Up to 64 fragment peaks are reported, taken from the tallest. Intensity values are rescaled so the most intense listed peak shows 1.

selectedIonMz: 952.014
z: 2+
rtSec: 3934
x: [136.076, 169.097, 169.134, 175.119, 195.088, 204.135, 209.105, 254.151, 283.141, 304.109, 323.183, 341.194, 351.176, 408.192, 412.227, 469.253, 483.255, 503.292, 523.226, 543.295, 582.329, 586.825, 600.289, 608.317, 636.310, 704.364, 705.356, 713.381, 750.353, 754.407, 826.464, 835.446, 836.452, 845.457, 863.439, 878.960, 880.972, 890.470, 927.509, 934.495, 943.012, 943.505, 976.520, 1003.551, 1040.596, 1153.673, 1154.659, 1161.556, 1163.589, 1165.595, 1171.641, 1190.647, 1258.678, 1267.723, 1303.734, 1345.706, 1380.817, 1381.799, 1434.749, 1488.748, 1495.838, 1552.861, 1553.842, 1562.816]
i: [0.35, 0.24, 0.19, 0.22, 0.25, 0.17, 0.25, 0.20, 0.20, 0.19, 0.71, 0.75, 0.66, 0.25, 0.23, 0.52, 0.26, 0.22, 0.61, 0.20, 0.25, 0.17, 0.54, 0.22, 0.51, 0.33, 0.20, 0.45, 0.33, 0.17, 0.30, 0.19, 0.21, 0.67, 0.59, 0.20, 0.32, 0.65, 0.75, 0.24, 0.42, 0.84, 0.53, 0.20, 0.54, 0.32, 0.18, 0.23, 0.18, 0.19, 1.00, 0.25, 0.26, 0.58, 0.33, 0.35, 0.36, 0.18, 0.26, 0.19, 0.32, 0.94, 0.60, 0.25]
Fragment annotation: 204.14 [y2 +GK]; 341.19 [y3 +H]; 412.23 [y4 +A]; 469.25 [y5 +G]; 600.29 [y6 +M]; 713.38 [y7 +L]; 826.46 [y8 +L]; 927.51 [y9 +T]; 1040.60 [y10 +I]; 1153.67 [y11 +L]; 1267.72 [y12 +N]; 1380.82 [y13 +I]; 1495.84 [y14 +D]; 1552.86 [y15 +G]; 845.46 [y16++ +H]; 880.97 [y17++ +A]; 351.18 [b4]; 408.19 [b5 +G]; 523.23 [b6 +D]; 636.31 [b7 +I]; 750.35 [b8 +N]; 863.44 [b9 +L]; 976.52 [b10 +I]; 1190.65 [b12 +TL]; 1303.73 [b13 +L]; 1434.75 [b14 +M]; 1562.82 [b16 +GA]; 878.96 [b18++ +HG]; 323.18 [y3-H2O]; 836.45 [y16-H2O++]; 586.83 [b12-H2O++]; 608.32 [a7]; 835.45 [a9]; 943.01 [precursor-H2O++]; 943.51 [precursor-NH3++]; 195.09 [int HG]; 209.11 [int AH]
Candidate sequences:
1. AAAHGDINLITLLMGAHGK 0.99
PTMs: none
Molecular formula: C83H139N25O24S
Theoretical neutral mass: 1902.0146 Da
Explained intensity: 67%
Bonds covered: 17 of 18
Precursor neutral mass: 1902.013 Da

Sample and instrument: Organism of origin: Maribacter sp. MAR_2009_72. Recorded for this sample: strain: MAR_2009_72 (DSM 29384); material: cells; medium: HaHa_100V with 0.3 g/L casamino acids; treatment: galactose; dose: 2 g/L; time: harvest at OD600 0.25. Protease for the digest: trypsin. Acquisition details: instrument Q Exactive HF, fragmentation HCD.